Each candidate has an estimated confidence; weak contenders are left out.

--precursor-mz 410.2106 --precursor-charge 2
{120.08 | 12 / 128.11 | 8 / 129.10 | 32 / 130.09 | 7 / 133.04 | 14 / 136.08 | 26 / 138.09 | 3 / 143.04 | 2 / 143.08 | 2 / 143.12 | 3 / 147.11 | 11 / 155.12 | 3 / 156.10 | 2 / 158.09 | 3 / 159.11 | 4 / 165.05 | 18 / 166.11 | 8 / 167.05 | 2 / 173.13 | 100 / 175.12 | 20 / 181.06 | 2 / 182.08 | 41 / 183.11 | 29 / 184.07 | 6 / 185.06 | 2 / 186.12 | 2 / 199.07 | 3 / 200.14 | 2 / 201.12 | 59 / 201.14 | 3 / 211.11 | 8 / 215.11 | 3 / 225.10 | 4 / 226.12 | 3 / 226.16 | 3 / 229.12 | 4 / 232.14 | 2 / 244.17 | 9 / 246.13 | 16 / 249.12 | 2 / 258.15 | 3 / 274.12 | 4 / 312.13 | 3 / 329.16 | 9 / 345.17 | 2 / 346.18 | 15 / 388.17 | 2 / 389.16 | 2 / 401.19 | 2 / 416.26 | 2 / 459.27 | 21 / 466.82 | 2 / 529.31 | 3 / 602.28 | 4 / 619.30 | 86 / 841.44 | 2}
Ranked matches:
- TVC(+57.02)INGR - 99%
Modified residues: carbamidomethylation on C3; Calculated mass: 818.4069 Da; From protein: Complement factor H (CFH, P08603); Protein positions: 790-796; Measured neutral mass: 818.407 Da; Specificity: one end was not made by the enzyme
Ion assignments:
133.04  imm(C(cam))
158.09  y1-17
173.13  a2
175.12  y1
183.11  b2-18
201.12  b2
215.11  y2-17
232.14  y2
246.13  int. C(+57.02)I-28
274.12  int. C(+57.02)I
329.16  y3-17
346.18  y3
388.17  int. C(+57.02)IN
459.27  y4
602.28  y5-17
619.30  y5

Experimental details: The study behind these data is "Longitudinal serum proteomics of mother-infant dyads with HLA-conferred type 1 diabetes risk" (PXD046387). The analysed material came from Homo sapiens. Serum proteomes were profiled longitudinally in mother-infant dyads with HLA-conferred type 1 diabetes susceptibility, where infants were weaned to extensively hydrolyzed or regular infant formula. Maternal samples were taken in pregnancy, at delivery and postpartum, and infant samples from cord blood onward, to study feeding effects, dyad correlations and perinatal and age-related changes. Conditions of this sample: material: serum; clinical group: HLA-conferred type 1 diabetes risk. Proteolytic enzyme: trypsin. Instrument: Q Exactive HF, HCD.